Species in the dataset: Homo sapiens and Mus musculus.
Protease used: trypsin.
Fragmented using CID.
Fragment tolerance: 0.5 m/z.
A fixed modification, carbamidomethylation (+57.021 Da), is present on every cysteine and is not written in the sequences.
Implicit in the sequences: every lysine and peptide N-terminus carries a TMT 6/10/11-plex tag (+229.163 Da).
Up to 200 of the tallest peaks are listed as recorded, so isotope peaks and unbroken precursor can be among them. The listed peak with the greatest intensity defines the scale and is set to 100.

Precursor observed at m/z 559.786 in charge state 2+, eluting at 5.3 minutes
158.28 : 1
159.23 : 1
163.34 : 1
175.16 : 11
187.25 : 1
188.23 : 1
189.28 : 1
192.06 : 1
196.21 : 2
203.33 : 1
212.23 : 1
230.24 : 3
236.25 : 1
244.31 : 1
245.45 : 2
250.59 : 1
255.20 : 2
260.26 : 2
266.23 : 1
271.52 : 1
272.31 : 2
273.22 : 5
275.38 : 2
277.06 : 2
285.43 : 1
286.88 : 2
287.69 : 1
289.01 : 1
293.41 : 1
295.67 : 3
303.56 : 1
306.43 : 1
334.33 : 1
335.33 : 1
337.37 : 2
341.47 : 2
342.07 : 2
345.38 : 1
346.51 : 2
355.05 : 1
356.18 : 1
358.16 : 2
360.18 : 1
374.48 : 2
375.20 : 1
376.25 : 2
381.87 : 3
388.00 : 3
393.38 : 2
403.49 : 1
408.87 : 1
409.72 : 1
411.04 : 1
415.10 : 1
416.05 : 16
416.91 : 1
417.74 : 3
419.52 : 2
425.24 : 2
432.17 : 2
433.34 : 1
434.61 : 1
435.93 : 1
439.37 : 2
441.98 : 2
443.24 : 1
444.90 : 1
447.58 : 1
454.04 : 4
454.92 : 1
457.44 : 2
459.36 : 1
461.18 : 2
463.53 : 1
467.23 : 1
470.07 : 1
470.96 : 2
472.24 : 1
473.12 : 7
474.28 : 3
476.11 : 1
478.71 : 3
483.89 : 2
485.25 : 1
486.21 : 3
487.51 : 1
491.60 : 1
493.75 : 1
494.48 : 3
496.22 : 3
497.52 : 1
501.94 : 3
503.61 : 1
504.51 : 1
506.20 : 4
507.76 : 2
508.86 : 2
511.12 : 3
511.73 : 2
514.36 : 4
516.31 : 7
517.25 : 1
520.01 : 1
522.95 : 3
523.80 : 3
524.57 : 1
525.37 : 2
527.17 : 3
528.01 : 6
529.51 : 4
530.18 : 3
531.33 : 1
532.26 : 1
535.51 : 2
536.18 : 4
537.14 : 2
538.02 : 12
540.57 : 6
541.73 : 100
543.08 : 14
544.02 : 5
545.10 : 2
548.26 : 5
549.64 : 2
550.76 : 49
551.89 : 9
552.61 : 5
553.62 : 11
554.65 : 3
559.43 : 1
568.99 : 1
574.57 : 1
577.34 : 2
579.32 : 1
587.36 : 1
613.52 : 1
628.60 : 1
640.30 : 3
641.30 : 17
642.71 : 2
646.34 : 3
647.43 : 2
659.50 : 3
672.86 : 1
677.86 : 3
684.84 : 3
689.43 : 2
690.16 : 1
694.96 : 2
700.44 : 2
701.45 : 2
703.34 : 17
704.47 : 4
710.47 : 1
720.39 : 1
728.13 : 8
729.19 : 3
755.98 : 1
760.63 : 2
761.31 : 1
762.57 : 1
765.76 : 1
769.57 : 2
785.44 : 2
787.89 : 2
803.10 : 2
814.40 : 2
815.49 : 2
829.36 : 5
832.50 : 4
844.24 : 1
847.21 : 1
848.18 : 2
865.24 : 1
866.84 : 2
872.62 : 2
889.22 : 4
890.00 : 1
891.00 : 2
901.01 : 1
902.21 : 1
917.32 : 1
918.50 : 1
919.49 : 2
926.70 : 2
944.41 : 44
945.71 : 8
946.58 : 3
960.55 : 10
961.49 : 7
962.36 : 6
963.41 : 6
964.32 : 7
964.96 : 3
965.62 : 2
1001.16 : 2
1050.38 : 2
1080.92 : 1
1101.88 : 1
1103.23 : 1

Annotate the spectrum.
mz,ion
175.16,y1
646.34,y6
703.34,y7
416.05,b2
473.12,b3
641.30,b5
728.13,b6
829.36,b7
944.41,b8
550.76,precursor-H2O^2
416.91,b2+i
474.28,b3+i
704.47,y7+i
729.19,b6+i

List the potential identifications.
GEGPASTDR
Confidence: confident

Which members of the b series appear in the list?
b2, b3, b5, b6, b7 and b8.